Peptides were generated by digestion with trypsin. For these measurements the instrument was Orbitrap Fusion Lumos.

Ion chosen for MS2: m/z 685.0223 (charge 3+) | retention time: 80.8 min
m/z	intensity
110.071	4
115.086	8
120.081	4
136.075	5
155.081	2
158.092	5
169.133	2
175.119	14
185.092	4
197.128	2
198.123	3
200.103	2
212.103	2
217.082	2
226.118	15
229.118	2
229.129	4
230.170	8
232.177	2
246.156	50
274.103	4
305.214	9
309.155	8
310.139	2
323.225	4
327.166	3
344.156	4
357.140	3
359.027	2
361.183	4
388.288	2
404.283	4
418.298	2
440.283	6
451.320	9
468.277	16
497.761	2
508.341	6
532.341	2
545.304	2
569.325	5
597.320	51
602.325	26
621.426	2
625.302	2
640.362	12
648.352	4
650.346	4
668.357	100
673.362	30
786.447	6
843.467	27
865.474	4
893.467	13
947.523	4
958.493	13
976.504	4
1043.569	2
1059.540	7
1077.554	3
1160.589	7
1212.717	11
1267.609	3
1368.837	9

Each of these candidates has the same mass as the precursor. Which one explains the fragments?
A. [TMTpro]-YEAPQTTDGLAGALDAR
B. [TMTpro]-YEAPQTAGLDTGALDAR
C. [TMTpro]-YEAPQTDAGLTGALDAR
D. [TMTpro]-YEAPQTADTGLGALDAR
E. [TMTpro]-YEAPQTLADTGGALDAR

Answer: A
In terms of matched b and y ions, the counts are 16 for A, 11 for B, 11 for C, 11 for D and 11 for E.

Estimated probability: 99%
Fragment annotation: b3 = 668.36, b2 = 597.32, y2 = 246.16, y7 = 673.36, y9 = 843.47, y6 = 602.33, b1 = 468.28, internal-PQ = 226.12, y1 = 175.12, b5 = 893.47, y10 = 958.49, a3 = 640.36, whole tag = 305.21, internal-PQT-H2O = 309.16, y11 = 1059.54, y12 = 1160.59, a1 = 440.28, y8 = 786.45, y1-NH3 = 158.09, a2 = 569.33, Imm-Y = 136.08, b3-H2O = 650.35, y3 = 361.18, y2-NH3 = 229.13, b6-H2O = 976.50, a5 = 865.47, y3-NH3 = 344.16, internal-TDG = 274.10, internal-PQT = 327.17, b9 = 1267.61, b7-H2O = 1077.55, internal-PQ-CO = 198.12, y5 = 545.30, internal-TD = 217.08, internal-AGA = 200.10, internal-LD = 229.12